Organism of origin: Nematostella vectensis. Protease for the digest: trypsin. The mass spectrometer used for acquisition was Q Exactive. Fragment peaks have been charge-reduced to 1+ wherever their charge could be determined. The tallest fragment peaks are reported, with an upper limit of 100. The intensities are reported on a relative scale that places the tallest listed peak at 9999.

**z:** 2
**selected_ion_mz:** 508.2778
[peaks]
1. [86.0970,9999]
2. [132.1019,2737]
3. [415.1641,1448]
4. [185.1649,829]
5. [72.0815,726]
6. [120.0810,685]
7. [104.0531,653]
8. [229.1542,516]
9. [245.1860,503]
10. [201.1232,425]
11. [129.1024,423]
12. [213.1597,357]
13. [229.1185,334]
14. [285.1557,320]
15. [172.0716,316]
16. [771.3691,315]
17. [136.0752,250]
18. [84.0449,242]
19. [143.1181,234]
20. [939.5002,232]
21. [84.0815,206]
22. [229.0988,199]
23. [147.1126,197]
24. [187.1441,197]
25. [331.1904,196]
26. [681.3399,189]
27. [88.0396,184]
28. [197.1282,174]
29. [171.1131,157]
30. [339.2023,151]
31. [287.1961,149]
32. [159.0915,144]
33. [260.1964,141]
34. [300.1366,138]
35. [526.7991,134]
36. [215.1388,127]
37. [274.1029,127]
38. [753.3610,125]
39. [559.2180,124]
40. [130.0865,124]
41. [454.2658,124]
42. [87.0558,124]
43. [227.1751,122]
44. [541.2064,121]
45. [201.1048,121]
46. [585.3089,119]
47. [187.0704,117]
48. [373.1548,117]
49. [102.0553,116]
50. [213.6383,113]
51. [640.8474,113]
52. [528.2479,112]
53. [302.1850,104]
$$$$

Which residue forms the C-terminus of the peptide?
Leucine or isoleucine (L/I)

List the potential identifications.
#1 IVGSPMADLL (confident, 99%)

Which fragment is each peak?
72.08  Imm-V
86.10  Imm-L/I
88.04  Imm-D
104.05  Imm-M
132.10  y1
185.16  a2
187.07  AD internal
201.10  PM-CO internal
201.12  DL-CO internal
213.16  b2
227.18  y2-H2O
229.10  PM internal
229.12  DL internal
245.19  y2
300.14  PMA internal
339.20  b4-H2O
373.15  GSPM internal
415.16  PMAD internal
454.27  b5
528.25  PMADL internal
585.31  b6
753.36  b8-H2O
771.37  b8

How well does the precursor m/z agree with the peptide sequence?
Calc. m/z 508.2783, error -0.9 ppm.